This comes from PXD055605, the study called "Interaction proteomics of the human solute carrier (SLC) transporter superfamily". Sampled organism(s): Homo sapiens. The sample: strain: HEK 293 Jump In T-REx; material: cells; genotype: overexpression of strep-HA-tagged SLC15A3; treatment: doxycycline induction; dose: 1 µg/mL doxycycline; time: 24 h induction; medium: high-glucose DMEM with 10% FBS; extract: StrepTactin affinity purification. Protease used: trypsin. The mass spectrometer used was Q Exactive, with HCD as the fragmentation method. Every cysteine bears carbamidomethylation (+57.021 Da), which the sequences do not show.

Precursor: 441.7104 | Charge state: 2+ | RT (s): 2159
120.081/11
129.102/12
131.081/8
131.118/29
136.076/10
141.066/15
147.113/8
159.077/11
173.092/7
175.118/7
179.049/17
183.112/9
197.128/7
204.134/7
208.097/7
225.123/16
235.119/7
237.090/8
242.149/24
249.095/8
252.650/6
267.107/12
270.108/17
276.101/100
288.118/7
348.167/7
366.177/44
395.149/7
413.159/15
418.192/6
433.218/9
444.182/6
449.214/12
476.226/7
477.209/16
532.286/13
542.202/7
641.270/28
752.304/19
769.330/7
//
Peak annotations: 179.049 (y1), 276.101 (y2), 413.159 (y3), 542.202 (y4), 641.270 (y5), 769.330 (y6), 242.149 (b2), 395.149 (y3-H2O), 752.304 (y6-NH3), 225.123 (b2-NH3), 235.119 (internal HP), 267.107 (internal EH), 348.167 (internal VEH-H2O), 366.177 (internal VEH)
Best candidate: LQVEHPC
Chance of being right: 99%
Modified residues: only the fixed ones | Explained intensity: 54% | Bonds covered: 6 of 6 | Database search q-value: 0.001 | Specificity: one end was not made by the enzyme | Order taken from the database: none